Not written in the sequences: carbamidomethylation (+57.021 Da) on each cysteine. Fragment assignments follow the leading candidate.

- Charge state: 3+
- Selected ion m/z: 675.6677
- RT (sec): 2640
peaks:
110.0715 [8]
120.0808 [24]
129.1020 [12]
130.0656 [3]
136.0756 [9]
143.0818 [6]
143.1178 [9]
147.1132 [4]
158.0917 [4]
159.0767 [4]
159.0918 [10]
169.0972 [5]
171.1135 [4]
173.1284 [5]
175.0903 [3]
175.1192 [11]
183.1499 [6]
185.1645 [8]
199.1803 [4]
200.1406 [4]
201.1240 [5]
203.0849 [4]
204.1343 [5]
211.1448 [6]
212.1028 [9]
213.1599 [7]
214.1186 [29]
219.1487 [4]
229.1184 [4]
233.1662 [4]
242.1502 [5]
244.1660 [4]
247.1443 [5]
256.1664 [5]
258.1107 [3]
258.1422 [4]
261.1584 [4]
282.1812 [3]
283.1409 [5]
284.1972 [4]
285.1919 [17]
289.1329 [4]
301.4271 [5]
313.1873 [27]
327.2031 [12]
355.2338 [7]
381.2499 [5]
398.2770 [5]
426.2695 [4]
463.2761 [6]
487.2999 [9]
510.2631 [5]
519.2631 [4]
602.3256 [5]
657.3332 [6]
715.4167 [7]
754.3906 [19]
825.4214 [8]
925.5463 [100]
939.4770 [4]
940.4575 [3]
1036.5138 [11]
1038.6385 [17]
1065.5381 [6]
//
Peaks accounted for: 175.1192 -> y_1 | 510.2631 -> y_4 | 657.3332 -> y_5 | 754.3906 -> y_6 | 825.4214 -> y_7 | 940.4575 -> y_8 | 519.2631 -> y_9++ | 939.4770 -> y_18++ | 247.1443 -> b_2 | 158.0917 -> y_1-NH3 | 219.1487 -> a_2 | 214.1186 -> internal-GGV | 327.2031 -> internal-VAVG | 120.0808 -> Imm-F | 136.0756 -> Imm-Y | 159.0918 -> Imm-W
Top candidate: FVAVGDWGGVPN[Deamidated]APFYTAR, 85%
Mass error: +1.0 ppm
Cleavages seen: 9 of 18
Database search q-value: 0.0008
Protein: Tartrate-resistant acid phosphatase type 5 (ACP5, F6WFF6)
Location: 28-46
Measured neutral mass: 2023.981 Da
Order taken from the database: A3-V10, Y16-A18

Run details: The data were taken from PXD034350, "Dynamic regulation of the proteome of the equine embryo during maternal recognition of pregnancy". This sample is of Equus caballus origin. Recorded for this sample: material: embryo (conceptus). Proteolytic enzyme: trypsin. Peptides were fragmented with HCD and the spectra were recorded on Q Exactive HF.